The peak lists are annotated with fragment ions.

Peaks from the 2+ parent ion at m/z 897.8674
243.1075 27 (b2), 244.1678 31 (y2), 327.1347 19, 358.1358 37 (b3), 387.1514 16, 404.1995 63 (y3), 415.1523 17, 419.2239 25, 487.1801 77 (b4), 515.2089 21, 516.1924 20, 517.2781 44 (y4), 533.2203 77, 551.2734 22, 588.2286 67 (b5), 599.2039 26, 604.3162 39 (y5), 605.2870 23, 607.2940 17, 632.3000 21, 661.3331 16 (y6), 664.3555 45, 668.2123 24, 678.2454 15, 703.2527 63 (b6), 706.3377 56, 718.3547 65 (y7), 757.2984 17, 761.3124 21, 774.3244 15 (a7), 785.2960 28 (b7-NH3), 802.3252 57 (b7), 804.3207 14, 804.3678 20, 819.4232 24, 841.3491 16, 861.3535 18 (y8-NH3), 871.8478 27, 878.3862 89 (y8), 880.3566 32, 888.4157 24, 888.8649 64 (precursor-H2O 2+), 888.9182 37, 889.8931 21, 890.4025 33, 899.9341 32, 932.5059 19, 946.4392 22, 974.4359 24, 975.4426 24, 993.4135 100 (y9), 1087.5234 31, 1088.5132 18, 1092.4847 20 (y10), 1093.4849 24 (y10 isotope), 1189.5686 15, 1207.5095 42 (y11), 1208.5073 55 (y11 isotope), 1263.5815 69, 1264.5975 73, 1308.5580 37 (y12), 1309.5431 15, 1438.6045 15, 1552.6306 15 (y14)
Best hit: NQDETDVDC(cam)GGSIC(cam)PK
Chance of being right: 0.99
Formula: C69H111N21O31S2; Monoisotopic mass: 1793.7196 Da; Precursor error: +0.3 ppm; Backbone bonds with an ion: 13 of 15; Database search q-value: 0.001; Neutral mass: 1793.720 Da; Stretches of unproven order: N1-Q2, P15-K16

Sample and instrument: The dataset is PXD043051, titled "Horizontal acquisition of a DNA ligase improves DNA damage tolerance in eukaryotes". The sample was sourced from Adineta vaga. Experimental condition: material: whole animal soluble protein extract. Enzyme used for proteolysis: trypsin. Acquired on timsTOF Pro.